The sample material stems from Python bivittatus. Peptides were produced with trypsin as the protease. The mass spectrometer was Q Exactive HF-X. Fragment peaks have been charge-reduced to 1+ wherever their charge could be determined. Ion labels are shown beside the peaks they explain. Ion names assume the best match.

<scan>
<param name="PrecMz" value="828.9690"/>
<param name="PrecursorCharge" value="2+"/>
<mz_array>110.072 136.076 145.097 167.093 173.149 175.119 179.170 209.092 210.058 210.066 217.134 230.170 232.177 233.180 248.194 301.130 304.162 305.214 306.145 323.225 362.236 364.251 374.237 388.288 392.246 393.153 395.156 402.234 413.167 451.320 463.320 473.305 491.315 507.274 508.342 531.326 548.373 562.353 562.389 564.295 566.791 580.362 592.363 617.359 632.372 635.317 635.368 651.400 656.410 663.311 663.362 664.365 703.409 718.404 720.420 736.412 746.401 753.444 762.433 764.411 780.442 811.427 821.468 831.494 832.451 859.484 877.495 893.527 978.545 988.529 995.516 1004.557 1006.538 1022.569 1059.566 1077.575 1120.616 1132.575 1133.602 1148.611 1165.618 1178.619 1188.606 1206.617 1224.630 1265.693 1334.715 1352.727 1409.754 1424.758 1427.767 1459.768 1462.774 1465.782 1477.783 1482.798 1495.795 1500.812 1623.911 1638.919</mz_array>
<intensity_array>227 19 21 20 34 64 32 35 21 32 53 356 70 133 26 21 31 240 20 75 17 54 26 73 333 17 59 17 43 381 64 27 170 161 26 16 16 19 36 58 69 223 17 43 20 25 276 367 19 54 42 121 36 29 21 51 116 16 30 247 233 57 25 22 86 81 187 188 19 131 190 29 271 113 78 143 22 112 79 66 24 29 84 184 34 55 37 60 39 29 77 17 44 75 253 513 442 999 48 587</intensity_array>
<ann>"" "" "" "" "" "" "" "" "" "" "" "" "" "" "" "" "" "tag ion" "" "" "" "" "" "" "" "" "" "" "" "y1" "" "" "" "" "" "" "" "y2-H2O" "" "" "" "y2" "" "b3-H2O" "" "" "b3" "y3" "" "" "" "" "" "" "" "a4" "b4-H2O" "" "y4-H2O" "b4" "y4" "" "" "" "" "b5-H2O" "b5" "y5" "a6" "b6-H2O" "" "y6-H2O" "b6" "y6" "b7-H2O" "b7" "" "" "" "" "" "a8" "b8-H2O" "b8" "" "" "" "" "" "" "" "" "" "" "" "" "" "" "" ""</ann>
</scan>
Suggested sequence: SDK(tmtpro)ELEAEK(tmtpro)
Conf.: very high, 99%
Could also be: nothing close
Modified residues: a TMTpro tag on K3 and a TMTpro tag on K9; Theoretical neutral mass: 1655.9227 Da; Intensity explained: 35%; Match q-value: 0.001; Protein: GRIP and coiled-coil domain-containing protein 2 isoform X1 (GCC2, A0A9F2Q4A0); Position in protein: 1101-1109; Species: Python bivittatus; Neutral mass: 1655.923 Da; Stretches of unproven order: S1-K3